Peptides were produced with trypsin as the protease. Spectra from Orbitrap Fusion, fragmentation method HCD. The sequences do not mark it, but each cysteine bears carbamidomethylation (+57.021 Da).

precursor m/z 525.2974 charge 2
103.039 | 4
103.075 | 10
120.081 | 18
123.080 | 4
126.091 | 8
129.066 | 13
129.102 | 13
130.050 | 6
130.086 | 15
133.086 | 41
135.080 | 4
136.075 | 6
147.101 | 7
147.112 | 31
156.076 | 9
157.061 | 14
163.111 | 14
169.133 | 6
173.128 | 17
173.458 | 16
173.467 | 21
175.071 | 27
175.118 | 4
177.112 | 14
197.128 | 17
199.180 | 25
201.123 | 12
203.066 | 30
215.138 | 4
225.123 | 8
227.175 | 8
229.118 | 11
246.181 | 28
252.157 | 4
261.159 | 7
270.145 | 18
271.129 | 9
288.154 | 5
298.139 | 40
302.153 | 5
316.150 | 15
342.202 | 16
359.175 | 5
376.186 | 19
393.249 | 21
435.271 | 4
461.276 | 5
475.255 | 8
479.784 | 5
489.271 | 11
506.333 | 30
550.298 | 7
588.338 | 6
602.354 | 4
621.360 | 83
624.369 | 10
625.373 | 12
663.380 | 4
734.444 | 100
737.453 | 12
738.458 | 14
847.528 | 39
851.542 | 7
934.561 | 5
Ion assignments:
147.112	y(1)
246.181	y(2)
393.249	y(3)
506.333	y(4)
621.360	y(5)
734.444	y(6)
847.528	y(7)
934.561	y(8)
203.066	b(2)
316.150	b(3)
129.102	y(1)-H2O
130.086	y(1)-NH3
298.139	b(3)-H2O
175.071	a(2)
288.154	a(3)
173.128	internal-SL-CO
199.180	internal-LI-CO
201.123	internal-SL
227.175	internal-LI
229.118	internal-ID
261.159	internal-LF
342.202	internal-LID
376.186	internal-DLF
475.255	internal-DLFV
489.271	internal-IDLF
120.081	imm(F)
Shortlist: {"N[Deamidated]SLIDLFVK": "99%"}
PTMs: deamidation on N1
Monoisotopic mass: 1048.5805 Da
Precursor mass error: -0.2 ppm
Share of listed intensity explained: 64%
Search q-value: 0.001
Neutral mass: 1048.580 Da
Order not fixed by the main ion series: none